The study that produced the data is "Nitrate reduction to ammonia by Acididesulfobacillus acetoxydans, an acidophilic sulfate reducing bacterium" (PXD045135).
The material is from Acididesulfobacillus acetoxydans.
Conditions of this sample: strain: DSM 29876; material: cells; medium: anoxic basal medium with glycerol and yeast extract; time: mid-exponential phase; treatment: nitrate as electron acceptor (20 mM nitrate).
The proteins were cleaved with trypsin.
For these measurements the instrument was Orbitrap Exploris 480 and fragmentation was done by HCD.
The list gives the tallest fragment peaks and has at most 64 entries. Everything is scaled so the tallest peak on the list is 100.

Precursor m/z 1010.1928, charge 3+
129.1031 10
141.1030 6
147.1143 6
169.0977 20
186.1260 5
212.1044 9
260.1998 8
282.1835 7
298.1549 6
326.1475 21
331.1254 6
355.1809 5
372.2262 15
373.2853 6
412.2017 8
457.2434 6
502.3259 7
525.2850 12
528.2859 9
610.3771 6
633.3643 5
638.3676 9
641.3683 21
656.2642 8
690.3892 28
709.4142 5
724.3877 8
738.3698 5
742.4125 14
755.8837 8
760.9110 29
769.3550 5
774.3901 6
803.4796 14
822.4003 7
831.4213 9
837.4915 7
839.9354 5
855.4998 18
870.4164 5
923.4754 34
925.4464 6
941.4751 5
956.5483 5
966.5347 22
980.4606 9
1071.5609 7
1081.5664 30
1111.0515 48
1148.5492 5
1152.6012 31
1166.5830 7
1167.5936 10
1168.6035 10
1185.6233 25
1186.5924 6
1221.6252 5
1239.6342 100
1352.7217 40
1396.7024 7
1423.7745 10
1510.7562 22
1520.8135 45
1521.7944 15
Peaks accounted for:
- 147.1143: y(1)
- 372.2262: y(3)
- 941.4751: y(7)
- 1166.5830: y(10)
- 1111.0515: y(20)++
- 1167.5936: y(21)++
- 525.2850: b(5)
- 129.1031: y(1)-H2O
- 923.4754: y(7)-H2O
Top hit: AVPAWGILPPNMPGYLANPAGYKYDPQK
Posterior probability: 0.90
Formula: C143H210N34O37S | Calculated monoisotopic mass: 3027.5317 Da | Error: +8.2 ppm | Backbone bonds with an ion: 7 of 27 | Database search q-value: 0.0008 | Protein match: Periplasmic dipeptide transport protein (DEACI_3319, A0A8S0X6L4) | Protein positions: 351-378 | Protein's organism: Acididesulfobacillus acetoxydans | Neutral mass: 3027.557 Da | Order not shown by the fragments: A1-W5, G6-I7, P9-N18, P19-G21, Y22-D25, P26-Q27
Another precursor seems to contribute: GGKVDALTITDNPGGNPAISADYLGMEILK (3+, m/z 1010.86): y(2) 260.1998, y(3) 373.2853, b(5) 457.2434, y(4) 502.3259, y(5) 633.3643, b(7) 641.3683, y(6) 690.3892, b(8) 742.4125, y(7) 803.4796, b(9) 855.4998, b(10) 956.5483, y(8) 966.5347, y(9) 1081.5664, y(10) 1152.6012, b(12) 1185.6233, y(11) 1239.6342, y(12) 1352.7217, b(16) 1510.7562, y(14) 1520.8135